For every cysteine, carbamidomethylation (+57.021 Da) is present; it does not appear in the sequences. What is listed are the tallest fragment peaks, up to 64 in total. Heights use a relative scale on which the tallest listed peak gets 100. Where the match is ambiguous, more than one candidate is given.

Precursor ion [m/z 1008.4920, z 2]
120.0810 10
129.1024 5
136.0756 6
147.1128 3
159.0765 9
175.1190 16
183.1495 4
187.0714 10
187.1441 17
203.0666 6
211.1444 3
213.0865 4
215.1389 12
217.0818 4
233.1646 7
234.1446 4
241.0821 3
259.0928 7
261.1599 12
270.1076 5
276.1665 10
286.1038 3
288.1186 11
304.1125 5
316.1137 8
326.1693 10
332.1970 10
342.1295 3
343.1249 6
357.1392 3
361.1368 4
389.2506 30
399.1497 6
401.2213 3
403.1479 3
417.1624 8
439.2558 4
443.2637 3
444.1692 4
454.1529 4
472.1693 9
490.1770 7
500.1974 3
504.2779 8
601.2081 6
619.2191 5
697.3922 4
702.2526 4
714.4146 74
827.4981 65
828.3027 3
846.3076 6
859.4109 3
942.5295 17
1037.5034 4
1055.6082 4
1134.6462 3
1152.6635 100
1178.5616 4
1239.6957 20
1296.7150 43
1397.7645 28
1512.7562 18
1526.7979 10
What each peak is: {"int(TG)": 159.0765, "y1": 175.1190, "int(PL-28)": 183.1495, "int(GE)": 187.0714, "int(IT-28)": 187.1441, "b2": 203.0666, "int(PL)": 211.1444, "int(IT)": 215.1389, "int(DT)": 217.0818, "int(EE-18)": 241.0821, "int(EE)": 259.0928, "int(TGE-18)": 270.1076, "y2": 276.1665, "b3-18": 286.1038, "int(TGE)": 288.1186, "b3": 304.1125, "int(GEE)": 316.1137, "int(PLD)": 326.1693, "b4-18": 343.1249, "b4": 361.1368, "y3": 389.2506, "int(DTGE)": 403.1479, "int(TGEE)": 417.1624, "int(PLDL)": 439.2558, "b5-18": 472.1693, "b5": 490.1770, "y4": 504.2779, "b6-18": 601.2081, "b6": 619.2191, "y6-17": 697.3922, "b7-18": 702.2526, "y6": 714.4146, "y7": 827.4981, "b9-18": 846.3076, "y8": 942.5295, "y9": 1055.6082, "y10-18": 1134.6462, "y10": 1152.6635, "y11": 1239.6957, "y12": 1296.7150, "y13": 1397.7645, "y14": 1526.7979}
Best match: SDTGEETGSPLDLPLDITR 99%
Mods: none
Elemental formula: C84H138N22O35
Calculated monoisotopic mass: 2014.9695 Da
Intensity explained: 83%
Measured neutral mass: 2014.969 Da
Order taken from the database: S1-D2, P14-L15

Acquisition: Species in the dataset: Spodoptera frugiperda and Trichoplusia ni. The sample: strain: Sf21; material: cells; extract: tryptic peptides, high pH reversed-phase prefractionated; method: MaxQuant Andromeda peak list, HCD FTMS. The digest was prepared with trypsin. Where isotope peaks gave a fragment's charge, it was converted to its singly charged m/z.